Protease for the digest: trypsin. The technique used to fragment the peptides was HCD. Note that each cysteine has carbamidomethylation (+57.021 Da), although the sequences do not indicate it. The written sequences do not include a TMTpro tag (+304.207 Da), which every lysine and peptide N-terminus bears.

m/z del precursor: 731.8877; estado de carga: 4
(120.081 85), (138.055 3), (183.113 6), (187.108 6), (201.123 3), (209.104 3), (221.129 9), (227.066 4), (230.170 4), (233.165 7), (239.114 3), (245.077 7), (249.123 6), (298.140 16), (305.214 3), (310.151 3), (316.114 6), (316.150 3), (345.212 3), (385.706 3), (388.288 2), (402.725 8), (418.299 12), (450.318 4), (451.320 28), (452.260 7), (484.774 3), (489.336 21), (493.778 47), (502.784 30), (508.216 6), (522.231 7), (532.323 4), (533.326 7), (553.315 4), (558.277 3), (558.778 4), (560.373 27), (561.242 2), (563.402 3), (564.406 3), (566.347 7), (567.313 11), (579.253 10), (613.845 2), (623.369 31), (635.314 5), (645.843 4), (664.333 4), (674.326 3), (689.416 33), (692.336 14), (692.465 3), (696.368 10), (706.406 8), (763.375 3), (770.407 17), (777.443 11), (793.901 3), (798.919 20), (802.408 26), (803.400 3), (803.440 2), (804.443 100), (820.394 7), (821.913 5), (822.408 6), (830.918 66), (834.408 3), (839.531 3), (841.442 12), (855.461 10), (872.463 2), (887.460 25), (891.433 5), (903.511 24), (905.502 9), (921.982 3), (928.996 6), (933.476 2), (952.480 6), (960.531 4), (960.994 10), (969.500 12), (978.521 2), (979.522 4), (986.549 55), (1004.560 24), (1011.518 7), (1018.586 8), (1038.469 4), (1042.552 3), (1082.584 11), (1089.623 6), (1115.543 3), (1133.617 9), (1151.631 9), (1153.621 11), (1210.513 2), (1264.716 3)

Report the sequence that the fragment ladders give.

The precursor is at m/z 731.8877, its charge is 4+, and its neutral mass is 2923.522 Da.

From a start of water plus a proton (19.018), the y ions read from the C-terminal end:
y1 451.320: +432.302 = K(+304.21)
y2 566.347: +115.027 = D
y3 623.369: +57.022 = G
y4 770.407: +147.038 = M(+15.99)
y5 841.442: +71.035 = A
y6 969.500: +128.058 = Q
y7 1082.584: +113.084 = L/I
y8 1153.621: +71.037 = A
The whole peptide (MH+) lies 1770.91 above the last y ion, matching an unassigned stretch

The b series goes from the N-terminus, and its starting value is a proton (1.007):
b1 418.299: +417.292 = L/I with the terminal +304.21
b2 489.336: +71.037 = A
b3 560.373: +71.037 = A
b4 689.416: +129.043 = E
b5 804.443: +115.027 = D
b6 903.511: +99.068 = V
b7 1004.560: +101.049 = T
b8 1151.631: +147.071 = F
b9 1264.716: +113.085 = L/I

Across the two ladders, b 1264.716 to the complement of y 1153.621: 507.20 = an unassigned stretch

That gives LAAEDVTFL<507.20>ALQAM[Oxidation]GDK; these steps do not settle the rest. Read L as L or I.

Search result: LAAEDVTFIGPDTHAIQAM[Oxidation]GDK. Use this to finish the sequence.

507.20: GPDTH, 507.208 by calculation
Peptide mass: 2923.525 Da (calculated).

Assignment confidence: 99%
Fragment assignments: {"b5": 804.443, "immonium F": 120.081, "y13²⁺": 830.918, "b7-H2O": 986.549, "b4": 689.416, "y3": 623.369, "y1": 451.320, "b3": 560.373, "y12²⁺": 802.408, "y14²⁺": 887.460, "b7": 1004.560, "b6": 903.511, "b2": 489.336, "y13-CH4SO²⁺": 798.919, "y4": 770.407, "int DVT-H2O": 298.140, "y5": 841.442, "y6": 969.500, "b1": 418.299, "y7": 1082.584, "y8": 1153.621, "y5-CH4SO": 777.443, "y10²⁺": 696.368, "y14-CH4SO²⁺": 855.461, "y15²⁺": 960.994, "y6-CH4SO": 905.502, "b8": 1151.631, "int TF-CO": 221.129, "b8-H2O": 1133.617, "y4-CH4SO": 706.406, "y7-CH4SO": 1018.586, "int PDTHA": 522.231, "y2": 566.347, "int ED": 245.077, "y16²⁺": 1011.518, "int AED": 316.114, "y8-CH4SO": 1089.623, "int TF": 249.123, "int VT-H2O": 183.113, "y15-CH4SO²⁺": 928.996, "y6-NH3": 952.480, "y13-NH3²⁺": 822.408, "int PDTHAI": 635.314, "y13-H2O²⁺": 821.913, "y16-CH4SO²⁺": 979.522, "y9²⁺": 645.843, "int ED-H2O": 227.066, "tag ion": 305.214, "b15²⁺": 921.982, "b17²⁺": 1042.552, "int THA": 310.151, "y4²⁺": 385.706, "int VT": 201.123, "b9": 1264.716, "int DVT": 316.150, "y12-NH3²⁺": 793.901, "int TH": 239.114, "int HA": 209.104, "b16²⁺": 978.521, "y9-CH4SO²⁺": 613.845}